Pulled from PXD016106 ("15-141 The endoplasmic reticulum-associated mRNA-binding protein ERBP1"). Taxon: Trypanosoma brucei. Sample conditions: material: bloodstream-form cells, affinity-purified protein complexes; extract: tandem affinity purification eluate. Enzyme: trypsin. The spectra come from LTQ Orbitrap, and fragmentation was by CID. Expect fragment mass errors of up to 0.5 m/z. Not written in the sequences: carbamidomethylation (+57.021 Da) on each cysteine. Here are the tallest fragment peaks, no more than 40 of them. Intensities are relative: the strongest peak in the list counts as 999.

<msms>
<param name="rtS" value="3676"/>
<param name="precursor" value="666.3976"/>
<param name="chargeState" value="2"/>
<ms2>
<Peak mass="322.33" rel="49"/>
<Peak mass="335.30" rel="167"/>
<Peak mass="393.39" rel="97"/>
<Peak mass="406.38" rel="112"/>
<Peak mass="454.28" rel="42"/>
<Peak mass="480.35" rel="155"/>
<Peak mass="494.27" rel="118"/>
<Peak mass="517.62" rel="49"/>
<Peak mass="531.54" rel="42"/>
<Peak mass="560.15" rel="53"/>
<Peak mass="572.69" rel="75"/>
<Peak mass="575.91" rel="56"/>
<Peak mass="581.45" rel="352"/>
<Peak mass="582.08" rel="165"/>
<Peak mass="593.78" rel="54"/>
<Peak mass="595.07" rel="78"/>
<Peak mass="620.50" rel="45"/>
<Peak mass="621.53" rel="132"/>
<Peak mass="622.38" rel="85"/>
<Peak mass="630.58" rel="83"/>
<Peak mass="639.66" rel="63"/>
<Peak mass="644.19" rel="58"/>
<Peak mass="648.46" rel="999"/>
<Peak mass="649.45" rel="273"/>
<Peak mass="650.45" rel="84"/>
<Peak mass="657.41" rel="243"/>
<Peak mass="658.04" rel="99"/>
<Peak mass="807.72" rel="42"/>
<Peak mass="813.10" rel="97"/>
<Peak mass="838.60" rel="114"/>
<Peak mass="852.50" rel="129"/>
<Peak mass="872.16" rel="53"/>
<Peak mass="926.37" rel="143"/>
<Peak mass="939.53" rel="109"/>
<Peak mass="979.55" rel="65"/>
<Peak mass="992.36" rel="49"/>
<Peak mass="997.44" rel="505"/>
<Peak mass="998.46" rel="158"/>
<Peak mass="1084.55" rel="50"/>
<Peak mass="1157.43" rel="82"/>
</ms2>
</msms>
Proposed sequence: GLPLLTAFLASTK
Conf.: 0.95
Mods: none; Formula: C63H106N14O17; Calculated mass: 1330.7860 Da; Error: -4.0 ppm; Explained intensity: 39%; Protein match: Uncharacterized protein (Tb07.22O10.180, Q57XQ0); Protein positions: 282-294; Protein's organism: Trypanosoma brucei; Neutral mass: 1330.781 Da
Annotation: 335.30: y3 +STK; 406.38: y4 +A; 838.60: y8; 581.45: y11++ +PLL; 494.27: b5; 595.07: b6 +T; 926.37: b9 +AFL; 997.44: b10 +A; 1084.55: b11 +S; 979.55: b10-H2O; 657.41: precursor-H2O++; 998.46: b10 iso1